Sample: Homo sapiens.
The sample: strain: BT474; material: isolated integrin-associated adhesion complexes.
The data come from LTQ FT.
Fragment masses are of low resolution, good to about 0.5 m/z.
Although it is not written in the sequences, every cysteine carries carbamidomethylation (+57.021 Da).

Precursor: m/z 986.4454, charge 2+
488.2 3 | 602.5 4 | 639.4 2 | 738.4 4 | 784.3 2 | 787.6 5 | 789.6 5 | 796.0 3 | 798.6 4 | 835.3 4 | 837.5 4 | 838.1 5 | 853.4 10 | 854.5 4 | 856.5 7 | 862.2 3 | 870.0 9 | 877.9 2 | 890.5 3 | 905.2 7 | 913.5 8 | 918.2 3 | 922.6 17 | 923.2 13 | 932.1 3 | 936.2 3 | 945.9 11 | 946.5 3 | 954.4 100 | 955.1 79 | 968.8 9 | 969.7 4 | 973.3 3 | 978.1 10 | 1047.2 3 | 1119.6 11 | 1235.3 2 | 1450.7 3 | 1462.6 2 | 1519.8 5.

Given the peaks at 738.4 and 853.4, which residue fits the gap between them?
The interval measures 115.0 and matches aspartate (D), residue mass 115.0.

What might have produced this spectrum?
M(ox)SM(ox)KEVDEQM(ox)LNVQNK - very high

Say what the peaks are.
a8 954.4 | y9 1119.6 | b7 853.4 | y5 602.5 | b7 13C 854.5 | b6 738.4 | b7-H2O 835.3 | y13++ 796.0 | y4 488.2 | y12 1462.6 | b5 639.4

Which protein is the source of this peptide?
Tubulin beta-4B chain (TUBB4B, P68371), residues 321 to 336; number of other genes with the same peptide: 3.

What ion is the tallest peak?
m/z 954.4 represents a8, namely the first 8 residues (MSMKEVDE), charge 1+, minus CO.